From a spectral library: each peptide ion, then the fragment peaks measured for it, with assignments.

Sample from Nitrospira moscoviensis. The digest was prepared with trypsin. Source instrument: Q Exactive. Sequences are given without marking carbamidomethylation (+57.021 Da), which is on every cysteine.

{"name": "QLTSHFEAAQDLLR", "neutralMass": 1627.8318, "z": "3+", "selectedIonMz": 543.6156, "mz_array": [1062.553, 915.485, 898.416, 897.397, 857.466, 826.368, 786.442, 769.416, 744.383, 715.407, 698.343, 697.327, 669.335, 644.369, 627.345, 613.342, 602.256, 600.310, 550.263, 549.275, 532.254, 531.268, 525.206, 523.192, 522.263, 521.285, 516.312, 479.203, 477.717, 477.210, 474.129, 471.293, 469.710, 469.276, 468.220, 466.275, 463.211, 457.207, 456.705, 455.215, 448.713, 432.130, 429.237, 427.695, 427.199, 425.286, 414.182, 413.196, 412.219, 405.681, 405.179, 401.285, 399.198, 397.173, 394.206, 372.694, 372.161, 361.186, 348.677, 342.200, 334.678, 326.145, 320.630, 313.682, 308.134, 288.202, 285.133, 277.117, 275.141, 271.175, 261.144, 257.137, 249.122, 229.117, 227.174, 225.121, 225.097, 224.138, 217.136, 214.153, 214.118, 204.134, 201.122, 197.128, 196.143, 186.123, 175.118, 169.132, 169.096, 158.091, 147.111, 141.102, 141.065, 130.085, 129.102, 129.065, 127.086, 120.080, 119.073, 115.086], "intensity_array": [25, 31, 13, 20, 34, 37, 35, 5, 59, 29, 7, 17, 8, 41, 25, 50, 5, 5, 23, 24, 7, 8, 8, 9, 12, 9, 51, 5, 8, 7, 6, 8, 12, 8, 10, 13, 6, 5, 5, 12, 17, 6, 7, 6, 6, 6, 6, 22, 9, 46, 7, 46, 6, 6, 8, 9, 6, 7, 9, 17, 6, 8, 5, 13, 9, 15, 7, 7, 29, 8, 30, 6, 7, 69, 5, 5, 11, 7, 11, 18, 54, 15, 100, 39, 22, 88, 70, 13, 13, 7, 7, 10, 5, 7, 21, 8, 6, 79, 9, 5], "assignment": ["y9", "y8", "", "", "", "b7-NH3", "y7", "y7-NH3", "", "y6", "", "b6-NH3", "", "y5", "y5-NH3", "", "", "y10++", "b5-NH3", "b5-H2O", "", "", "", "", "", "", "y4", "", "", "", "", "", "", "", "", "", "", "", "", "", "b8-H2O++", "", "", "", "", "", "", "", "b4-H2O", "", "", "y3", "", "", "", "", "", "", "b6-H2O++", "int(DLL)", "", "int(TSH)", "", "y5-H2O++", "int(TSH-H2O)", "y2", "", "", "b5-H2O++", "y2-NH3", "", "", "", "", "", "b2-NH3", "", "b2-H2O", "", "a2", "", "", "", "", "", "", "y1", "", "", "y1-NH3", "", "", "", "", "", "", "", "F immonium", "", ""]}
ID confidence: 99%

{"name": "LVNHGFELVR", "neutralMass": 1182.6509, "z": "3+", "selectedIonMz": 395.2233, "mz_array": [1095.933, 857.453, 720.399, 668.345, 663.374, 527.775, 527.274, 516.307, 486.248, 480.250, 477.741, 469.231, 468.737, 460.221, 434.226, 429.235, 423.702, 400.255, 387.269, 386.665, 385.669, 379.670, 371.165, 364.657, 351.176, 349.652, 349.151, 334.143, 321.636, 321.141, 320.680, 315.926, 301.057, 285.678, 278.022, 277.163, 274.186, 265.387, 257.159, 252.107, 239.969, 237.134, 235.081, 225.095, 224.114, 221.962, 215.138, 213.158, 209.046, 207.087, 201.122, 195.087, 185.164, 183.150, 177.100, 175.118, 171.112, 169.096, 161.073, 159.091, 158.092, 157.133, 147.112, 143.118, 133.086, 131.070, 129.102, 126.478, 120.081, 117.591, 116.070, 115.541, 113.071, 113.059, 112.087, 110.079, 110.071, 104.053, 102.055, 97.065, 92.912, 89.060, 87.044, 86.097, 84.081, 84.045, 83.061], "intensity_array": [3, 3, 38, 5, 5, 4, 4, 9, 3, 3, 6, 7, 5, 8, 3, 20, 3, 3, 12, 4, 17, 3, 3, 40, 4, 26, 2, 3, 6, 5, 3, 2, 2, 2, 3, 3, 4, 2, 5, 13, 2, 2, 12, 2, 3, 4, 2, 4, 2, 3, 4, 5, 25, 2, 2, 25, 3, 3, 4, 5, 4, 5, 4, 7, 6, 10, 10, 2, 9, 3, 3, 2, 7, 13, 4, 3, 41, 4, 3, 3, 3, 13, 90, 100, 12, 2, 3], "assignment": ["", "y7", "y6", "b6", "y5", "y9-NH3++ isotope", "y9-NH3++", "y4", "y8++", "", "y8-NH3++", "", "", "", "", "y7++", "", "", "y3", "", "", "", "", "", "int(VNH)", "", "", "", "", "", "", "", "", "", "", "", "y2", "", "y2-NH3", "int(NH)", "", "", "", "", "int(NH-CO)", "", "", "b2", "", "", "", "int(HG)", "a2", "", "", "y1", "", "", "", "", "y1-NH3", "", "", "", "", "", "", "", "F immonium", "", "", "", "", "", "R-NH3 immonium", "", "H immonium", "", "E immonium", "", "", "", "", "L/I immonium", "", "E-H2O immonium", ""]}
ID confidence: 99%

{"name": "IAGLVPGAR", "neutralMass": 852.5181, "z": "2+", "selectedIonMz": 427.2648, "mz_array": [741.431, 740.437, 738.457, 669.401, 669.295, 647.383, 625.376, 612.380, 608.349, 538.340, 499.297, 484.316, 470.342, 425.261, 401.282, 400.228, 383.201, 355.231, 340.194, 338.801, 327.237, 313.223, 312.176, 303.177, 296.194, 295.150, 252.145, 242.149, 227.175, 226.118, 200.619, 199.180, 185.164, 185.128, 175.132, 175.118, 173.128, 171.112, 159.091, 158.092, 157.133, 143.117, 143.081, 136.075, 129.101, 120.080, 117.584, 115.086, 112.087, 110.071, 105.033, 86.097, 84.081, 72.081, 70.066, 69.070], "intensity_array": [1, 8, 2, 16, 1, 2, 8, 2, 1, 1, 6, 2, 1, 2, 1, 19, 10, 1, 1, 1, 4, 2, 2, 1, 1, 2, 1, 15, 2, 2, 1, 10, 1, 13, 1, 12, 2, 2, 1, 2, 19, 2, 2, 6, 1, 1, 1, 4, 1, 5, 1, 100, 2, 5, 5, 3], "assignment": ["", "y8", "", "y7", "", "", "", "y6", "", "", "y5", "", "", "", "", "y4", "y4-NH3", "b4", "", "", "a4", "", "", "y3", "", "", "", "b3", "", "int(PGA)", "y4++", "", "", "b2", "", "y1", "", "int(GL)", "", "y1-NH3", "a2", "int(GL-CO)", "", "", "", "", "", "", "R-NH3 immonium", "", "", "L/I immonium", "", "V immonium", "P immonium", ""]}
ID confidence: 99%

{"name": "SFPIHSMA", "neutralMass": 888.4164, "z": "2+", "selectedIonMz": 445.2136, "mz_array": [703.345, 656.314, 655.319, 637.306, 588.320, 568.250, 566.270, 558.267, 548.264, 504.317, 490.272, 435.233, 427.174, 417.222, 366.175, 359.027, 356.137, 348.201, 348.164, 342.996, 341.017, 338.125, 330.190, 328.165, 316.164, 308.118, 279.144, 269.642, 261.133, 260.195, 251.149, 245.641, 245.126, 236.635, 235.106, 225.097, 225.042, 221.094, 219.078, 218.120, 207.112, 191.085, 185.128, 183.148, 175.118, 167.055, 162.090, 159.091, 157.133, 149.044, 147.112, 144.080, 138.065, 129.102, 120.080, 110.071, 104.053, 101.071, 91.058, 90.055, 87.055, 86.097, 84.081, 84.045, 73.047, 72.081, 70.066], "intensity_array": [2, 2, 5, 2, 2, 2, 1, 1, 2, 2, 1, 9, 6, 4, 11, 20, 2, 10, 2, 1, 2, 1, 1, 3, 1, 1, 6, 5, 1, 1, 3, 3, 3, 1, 5, 10, 2, 1, 2, 3, 100, 1, 2, 2, 2, 7, 10, 1, 11, 1, 2, 2, 2, 2, 22, 27, 12, 2, 9, 5, 8, 20, 2, 1, 3, 1, 7], "assignment": ["", "", "y6", "y6-H2O", "", "", "int(PIHSM)", "y5", "", "", "", "int(PIHS)", "y4-H2O", "", "", "", "int(HSM)", "int(PIH)", "", "", "", "int(HSM-H2O)", "", "y6++", "", "", "", "", "", "", "int(IH)", "", "int(FP)", "", "b2", "int(HS)", "", "y2", "int(SM)", "", "a2", "int(SM-CO)", "", "", "", "", "", "", "", "", "", "", "", "", "F immonium", "H immonium", "M immonium", "", "", "y1", "", "L/I immonium", "", "", "", "", "P immonium"]}
ID confidence: 85%

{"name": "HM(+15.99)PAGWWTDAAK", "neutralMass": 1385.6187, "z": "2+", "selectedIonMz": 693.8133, "mz_array": [1185.543, 1103.505, 1102.528, 1005.464, 934.435, 741.408, 696.287, 691.337, 598.271, 570.277, 516.196, 510.205, 505.258, 412.195, 404.212, 289.186, 285.100, 267.089, 221.102, 218.149, 209.054, 204.076, 193.108, 183.439, 176.081, 175.118, 159.091, 148.086, 147.112, 130.086, 130.065, 129.102, 110.071, 107.916, 101.911], "intensity_array": [7, 20, 43, 7, 9, 6, 9, 12, 9, 6, 5, 5, 20, 8, 7, 16, 71, 8, 58, 18, 6, 67, 82, 5, 5, 5, 12, 8, 21, 8, 16, 15, 100, 5, 5], "assignment": ["", "", "y10", "y9", "y8", "", "b6", "y6", "int(PAGWW)", "", "", "b5", "y5", "int(PAGW)", "y4", "y3", "b2", "b2-H2O", "b2-CH4SO", "y2", "", "", "", "", "", "", "W immonium", "", "y1", "y1-NH3", "", "y1-H2O", "H immonium", "", ""]}
ID confidence: 99%